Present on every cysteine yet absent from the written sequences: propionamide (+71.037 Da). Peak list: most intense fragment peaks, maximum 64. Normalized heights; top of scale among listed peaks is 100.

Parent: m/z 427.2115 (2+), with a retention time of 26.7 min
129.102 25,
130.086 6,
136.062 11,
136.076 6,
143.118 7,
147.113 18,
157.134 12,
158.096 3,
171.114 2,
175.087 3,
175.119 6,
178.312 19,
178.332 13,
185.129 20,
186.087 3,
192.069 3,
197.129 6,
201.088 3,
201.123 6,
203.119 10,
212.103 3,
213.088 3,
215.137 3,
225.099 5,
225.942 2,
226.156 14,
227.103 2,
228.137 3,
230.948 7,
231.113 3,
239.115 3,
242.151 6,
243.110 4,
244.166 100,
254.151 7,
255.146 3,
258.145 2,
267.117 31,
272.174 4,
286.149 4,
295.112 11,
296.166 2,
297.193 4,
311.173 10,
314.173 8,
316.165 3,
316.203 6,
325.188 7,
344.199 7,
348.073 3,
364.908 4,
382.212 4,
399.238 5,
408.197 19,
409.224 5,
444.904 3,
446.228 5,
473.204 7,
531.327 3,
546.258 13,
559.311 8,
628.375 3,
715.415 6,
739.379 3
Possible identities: {"M[+15.9949]FISDPK": 0.95}
Mods: oxidation on M1 | Chemical formula: C38H60N8O12S | Monoisotopic mass: 852.4051 Da | Precursor error: +3.9 ppm | Cleavages seen: 4 of 6 | Neutral mass: 852.408 Da | Peptide ends: one end was not made by the enzyme | Order not fixed by the main ion series: M1-F2, S4-D5
Assigned peaks: y1-H2O = 129.102; y1-NH3 = 130.086; y1 = 147.113; y2-H2O = 226.156; b2-CH4SO = 231.113; y2 = 244.166; a2 = 267.117; b2 = 295.112; b3-CH4SO = 344.199; b3 = 408.197; y4 = 446.228; b5-CH4SO = 546.258; y5 = 559.311

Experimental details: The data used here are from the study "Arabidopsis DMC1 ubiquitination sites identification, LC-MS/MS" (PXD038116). Experimental condition: organism: Arabidopsis thaliana; material: recombinant DMC1 protein purified from Escherichia coli; treatment: in vitro ubiquitination assay. The digestion used trypsin. Instrument used: Orbitrap Fusion Lumos.